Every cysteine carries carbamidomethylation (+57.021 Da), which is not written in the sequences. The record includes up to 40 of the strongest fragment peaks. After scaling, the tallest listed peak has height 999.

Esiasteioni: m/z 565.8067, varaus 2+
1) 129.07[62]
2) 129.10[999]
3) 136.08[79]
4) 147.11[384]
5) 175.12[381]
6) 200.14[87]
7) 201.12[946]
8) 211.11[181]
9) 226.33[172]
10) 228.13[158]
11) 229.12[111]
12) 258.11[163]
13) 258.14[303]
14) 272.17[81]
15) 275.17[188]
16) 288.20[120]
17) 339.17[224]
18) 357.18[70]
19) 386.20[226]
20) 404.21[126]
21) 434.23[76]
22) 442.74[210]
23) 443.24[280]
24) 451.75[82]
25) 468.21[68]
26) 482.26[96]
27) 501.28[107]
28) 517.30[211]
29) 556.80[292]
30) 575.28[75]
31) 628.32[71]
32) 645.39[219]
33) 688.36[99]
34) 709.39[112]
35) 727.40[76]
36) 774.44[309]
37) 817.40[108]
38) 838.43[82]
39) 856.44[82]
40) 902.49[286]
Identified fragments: 129.10 y(1)-H2O, 147.11 y(1), 200.14 int VQ-CO, 201.12 a(2), 211.11 b(2)-H2O, 228.13 int VQ, 229.12 b(2), 258.11 int QE, 258.14 y(2)-NH3, 275.17 y(2), 339.17 b(3)-H2O, 357.18 b(3), 386.20 y(3)-H2O, 404.21 y(3), 442.74 y(7)-H2O 2+, 443.24 y(7)-NH3 2+, 451.75 y(7) 2+, 468.21 b(4)-H2O, 501.28 y(8) 2+, 517.30 y(4), 556.80 parent-H2O 2+, 645.39 y(5), 709.39 b(6)-H2O, 727.40 b(6), 774.44 y(6), 838.43 b(7)-H2O, 856.44 b(7), 902.49 y(7)
Sequence: EVQEKIEQK
Assignment confidence: confident
PTMs: none
Error: +0.8 ppm
From protein: Transgelin-3 (Tagln3, P37805)
Measured neutral mass: 1129.599 Da
Residues the ladder does not order: none

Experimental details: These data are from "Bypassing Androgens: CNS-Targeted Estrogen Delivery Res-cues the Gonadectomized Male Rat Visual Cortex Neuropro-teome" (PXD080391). Sample species: Rattus norvegicus. Digested with trypsin. Recorded on Orbitrap Exploris 480.